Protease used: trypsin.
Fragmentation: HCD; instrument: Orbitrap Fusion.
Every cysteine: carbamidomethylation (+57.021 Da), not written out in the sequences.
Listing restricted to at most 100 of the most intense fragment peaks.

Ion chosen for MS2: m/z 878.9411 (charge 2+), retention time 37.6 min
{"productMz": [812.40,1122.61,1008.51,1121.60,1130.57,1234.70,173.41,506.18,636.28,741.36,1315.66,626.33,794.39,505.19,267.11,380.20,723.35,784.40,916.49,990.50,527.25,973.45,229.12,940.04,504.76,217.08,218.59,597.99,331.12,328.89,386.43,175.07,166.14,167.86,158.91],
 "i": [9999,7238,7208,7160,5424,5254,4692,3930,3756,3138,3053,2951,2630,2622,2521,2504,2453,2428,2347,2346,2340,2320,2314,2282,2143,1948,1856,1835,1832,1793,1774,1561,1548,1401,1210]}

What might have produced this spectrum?
EHLFVDAPVIISSDNT
Probability correct: 0.99
Other possibilities: none

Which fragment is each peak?
y6+ = 636.28, b2+ +EH = 267.11, b3+ +L = 380.20, b4+ +F = 527.25, b5+ +V = 626.33, b6+ +D = 741.36, b7+ +A = 812.40, b9+ +PV = 1008.51, b9++ = 504.76, b10+ +I = 1121.60, b11+ +I = 1234.70, y2-NH3+ = 217.08, y3-H2O+ = 331.12, y5-H2O+ = 505.19, y5-NH3+ = 506.18, b6-H2O+ = 723.35, b7-H2O+ = 794.39, b9-H2O+ = 990.50, a7+ = 784.40, internal SS = 175.07, b10+ M+1 = 1122.61

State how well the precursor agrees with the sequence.
That is an error of -0.2 ppm, since the calculated m/z is 878.9412.